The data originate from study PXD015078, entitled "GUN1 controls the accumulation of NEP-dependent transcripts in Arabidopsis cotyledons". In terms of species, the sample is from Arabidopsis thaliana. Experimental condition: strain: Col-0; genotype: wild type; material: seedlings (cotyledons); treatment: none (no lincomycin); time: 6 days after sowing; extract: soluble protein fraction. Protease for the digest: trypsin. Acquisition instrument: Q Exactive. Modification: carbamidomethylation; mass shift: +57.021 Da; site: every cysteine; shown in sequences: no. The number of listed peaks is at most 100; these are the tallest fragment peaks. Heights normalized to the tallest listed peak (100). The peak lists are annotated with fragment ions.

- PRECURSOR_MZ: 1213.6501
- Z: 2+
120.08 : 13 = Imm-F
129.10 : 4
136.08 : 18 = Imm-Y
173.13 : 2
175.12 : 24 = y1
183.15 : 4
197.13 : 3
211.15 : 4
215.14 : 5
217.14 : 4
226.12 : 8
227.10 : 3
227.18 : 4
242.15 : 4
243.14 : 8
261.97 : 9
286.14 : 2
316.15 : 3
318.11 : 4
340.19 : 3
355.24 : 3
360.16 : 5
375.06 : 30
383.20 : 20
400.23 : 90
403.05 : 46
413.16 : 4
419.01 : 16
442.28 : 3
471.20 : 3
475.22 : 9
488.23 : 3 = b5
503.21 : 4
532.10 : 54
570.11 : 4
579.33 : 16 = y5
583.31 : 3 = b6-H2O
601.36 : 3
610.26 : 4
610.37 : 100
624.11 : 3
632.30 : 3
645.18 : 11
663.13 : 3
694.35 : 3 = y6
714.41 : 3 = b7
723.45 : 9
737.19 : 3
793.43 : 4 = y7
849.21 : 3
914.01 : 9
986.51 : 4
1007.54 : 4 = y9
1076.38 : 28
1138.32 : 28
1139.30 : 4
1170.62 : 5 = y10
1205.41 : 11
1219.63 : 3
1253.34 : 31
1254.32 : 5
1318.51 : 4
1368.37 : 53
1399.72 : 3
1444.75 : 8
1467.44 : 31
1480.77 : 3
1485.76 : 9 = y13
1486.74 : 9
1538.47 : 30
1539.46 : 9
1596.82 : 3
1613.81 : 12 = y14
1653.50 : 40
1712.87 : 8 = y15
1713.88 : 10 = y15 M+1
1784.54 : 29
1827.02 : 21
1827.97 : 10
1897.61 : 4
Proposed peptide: ATSDLLLVQSDLYTLVDGFVTR [90%]
Elemental formula: C109H176N26O36 | Precursor error: +4.8 ppm | Cleavages seen: 10 of 21 | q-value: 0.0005 | Measured neutral mass: 2425.286 Da